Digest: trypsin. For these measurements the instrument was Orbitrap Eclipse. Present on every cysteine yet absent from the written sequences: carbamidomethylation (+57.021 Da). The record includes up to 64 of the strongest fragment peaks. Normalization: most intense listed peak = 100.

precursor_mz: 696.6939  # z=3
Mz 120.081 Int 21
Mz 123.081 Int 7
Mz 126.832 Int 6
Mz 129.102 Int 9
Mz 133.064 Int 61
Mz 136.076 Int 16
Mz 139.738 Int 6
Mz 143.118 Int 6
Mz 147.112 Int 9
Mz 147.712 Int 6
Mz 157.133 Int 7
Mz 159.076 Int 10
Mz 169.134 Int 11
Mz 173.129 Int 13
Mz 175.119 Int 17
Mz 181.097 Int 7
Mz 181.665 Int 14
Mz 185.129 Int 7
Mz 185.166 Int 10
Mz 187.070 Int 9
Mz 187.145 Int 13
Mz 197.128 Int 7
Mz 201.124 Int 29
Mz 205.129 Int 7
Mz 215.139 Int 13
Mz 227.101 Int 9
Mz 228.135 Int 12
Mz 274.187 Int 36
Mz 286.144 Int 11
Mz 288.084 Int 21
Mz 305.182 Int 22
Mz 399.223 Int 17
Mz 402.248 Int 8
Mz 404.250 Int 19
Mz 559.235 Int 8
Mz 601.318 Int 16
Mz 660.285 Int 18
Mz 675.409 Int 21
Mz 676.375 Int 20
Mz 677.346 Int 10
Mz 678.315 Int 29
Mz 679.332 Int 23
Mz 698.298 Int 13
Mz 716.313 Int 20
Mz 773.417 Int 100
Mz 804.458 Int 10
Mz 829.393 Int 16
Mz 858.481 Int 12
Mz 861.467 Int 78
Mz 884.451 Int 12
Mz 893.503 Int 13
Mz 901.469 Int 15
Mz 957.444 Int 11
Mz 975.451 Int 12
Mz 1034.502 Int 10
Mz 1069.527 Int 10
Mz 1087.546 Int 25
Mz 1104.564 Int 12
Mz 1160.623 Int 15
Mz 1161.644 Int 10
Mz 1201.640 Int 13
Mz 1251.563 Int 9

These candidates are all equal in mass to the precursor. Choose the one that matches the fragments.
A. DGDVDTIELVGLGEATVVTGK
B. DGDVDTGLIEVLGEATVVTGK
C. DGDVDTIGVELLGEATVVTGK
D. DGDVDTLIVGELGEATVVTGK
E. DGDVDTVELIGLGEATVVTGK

The answer is D, DGDVDTLIVGELGEATVVTGK. Compare the matched b and y ions: 8 for A, 7 for B, 8 for C, 10 for D and 7 for E.

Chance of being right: 99%
Peaks accounted for:
129.10 → y1-H2O
147.11 → y1
288.08 → b3
305.18 → y3
399.22 → IVGE internal
404.25 → y4
675.41 → y7
698.30 → b7-H2O
716.31 → b7
804.46 → y8
829.39 → b8
861.47 → y9
1160.62 → y12